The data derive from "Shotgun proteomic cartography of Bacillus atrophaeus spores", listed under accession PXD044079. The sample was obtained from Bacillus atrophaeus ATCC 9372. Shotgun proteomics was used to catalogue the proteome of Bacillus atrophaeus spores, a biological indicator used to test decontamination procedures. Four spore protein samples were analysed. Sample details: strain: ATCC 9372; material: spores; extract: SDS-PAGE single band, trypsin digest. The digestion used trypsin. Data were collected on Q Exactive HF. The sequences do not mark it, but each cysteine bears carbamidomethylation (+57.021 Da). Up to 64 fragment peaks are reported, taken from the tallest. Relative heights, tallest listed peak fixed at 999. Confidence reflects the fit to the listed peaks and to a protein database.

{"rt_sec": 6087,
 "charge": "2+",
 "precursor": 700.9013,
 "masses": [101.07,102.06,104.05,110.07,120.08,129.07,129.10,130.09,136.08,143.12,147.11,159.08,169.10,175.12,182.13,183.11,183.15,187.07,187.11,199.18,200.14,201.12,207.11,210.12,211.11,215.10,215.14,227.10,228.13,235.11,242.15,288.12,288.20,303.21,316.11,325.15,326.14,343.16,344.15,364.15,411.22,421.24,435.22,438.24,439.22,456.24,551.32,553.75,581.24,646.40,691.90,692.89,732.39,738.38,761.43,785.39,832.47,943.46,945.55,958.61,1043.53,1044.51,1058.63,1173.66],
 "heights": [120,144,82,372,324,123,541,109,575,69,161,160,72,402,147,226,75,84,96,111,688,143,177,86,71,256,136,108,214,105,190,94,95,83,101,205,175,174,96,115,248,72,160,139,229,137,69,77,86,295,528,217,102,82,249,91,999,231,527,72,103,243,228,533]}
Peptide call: QVDLIADMLVKR
How sure: very strong
Modifications: none; Formula: C61H109N17O18S; Theoretical neutral mass: 1399.7857 Da; Matched intensity: 52%; Protein: ABC transporter ferrioxamine binding lipoprotein (BATR1942_17840, A0ABM5M2Q3); Taxon: Bacillus atrophaeus
Peak labels: [(832.47, "y7+"), (200.14, "a2+"), (1173.66, "y10+"), (691.90, "p-H2O++"), (945.55, "y8+"), (175.12, "y1+"), (646.40, "y5+"), (215.10, "internal VD"), (761.43, "y6+"), (439.22, "b4-NH3+"), (1058.63, "y9+"), (228.13, "b2+"), (325.15, "b3-H2O+"), (326.14, "b3-NH3+"), (343.16, "b3+"), (159.08, "internal AD-CO"), (438.24, "b4-H2O+"), (456.24, "b4+"), (101.07, "a1+"), (187.11, "internal VD-CO"), (210.12, "b2-H2O+"), (187.07, "internal AD"), (303.21, "y2+"), (104.05, "imm M"), (211.11, "b2-NH3+"), (551.32, "b5-H2O+")]